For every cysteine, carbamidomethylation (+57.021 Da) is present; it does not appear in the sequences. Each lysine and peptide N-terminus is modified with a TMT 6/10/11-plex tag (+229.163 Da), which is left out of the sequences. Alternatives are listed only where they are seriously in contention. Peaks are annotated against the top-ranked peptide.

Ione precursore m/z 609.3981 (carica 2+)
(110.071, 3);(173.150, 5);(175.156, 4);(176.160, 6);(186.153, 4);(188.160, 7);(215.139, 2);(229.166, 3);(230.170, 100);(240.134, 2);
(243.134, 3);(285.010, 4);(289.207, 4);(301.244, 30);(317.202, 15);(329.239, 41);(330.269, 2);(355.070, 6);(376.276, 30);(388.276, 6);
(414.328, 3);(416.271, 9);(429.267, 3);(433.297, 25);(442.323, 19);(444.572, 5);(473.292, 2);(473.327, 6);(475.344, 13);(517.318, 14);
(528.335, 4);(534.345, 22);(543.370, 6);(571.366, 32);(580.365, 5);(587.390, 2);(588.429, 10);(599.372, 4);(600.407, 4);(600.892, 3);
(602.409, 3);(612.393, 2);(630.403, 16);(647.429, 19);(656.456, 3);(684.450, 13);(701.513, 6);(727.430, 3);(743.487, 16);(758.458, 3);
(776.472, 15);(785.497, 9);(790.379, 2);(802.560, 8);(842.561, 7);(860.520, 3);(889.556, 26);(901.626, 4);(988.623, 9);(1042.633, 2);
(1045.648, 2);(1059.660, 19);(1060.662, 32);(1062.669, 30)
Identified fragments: LT internal at 215.139, tag ion at 230.170, LE internal at 243.134, a1 at 301.244, b1 at 329.239, y1 at 376.276, a2 at 414.328, y2-NH3 at 416.271, y2 at 433.297, b2 at 442.323, y3-NH3 at 517.318, y3 at 534.345, a3 at 543.370, b3 at 571.366, y4-NH3 at 630.403, y4 at 647.429, a4 at 656.456, b4 at 684.450, y5-H2O at 758.458, y5 at 776.472, b5 at 785.497, y6 at 889.556
Call: VLELTGK 0.99
Calculated mass: 1216.7797 Da | Precursor error: +1.6 ppm | Matched intensity: 61% | Bonds covered: 6 of 6 | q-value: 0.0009 | Precursor neutral mass: 1216.782 Da | Order not shown by the fragments: none

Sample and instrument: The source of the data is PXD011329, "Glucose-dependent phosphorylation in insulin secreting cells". The biological material was derived from Rattus norvegicus. Sample conditions: strain: INS-1E; material: cell lysate; medium: Krebs-Ringer bicarbonate HEPES buffer; multiplexed conditions: high glucose 16.7 mM and low glucose 2.5 mM at 5, 30 and 60 min. Digestion protease: trypsin. Acquisition instrument: LTQ Orbitrap Elite.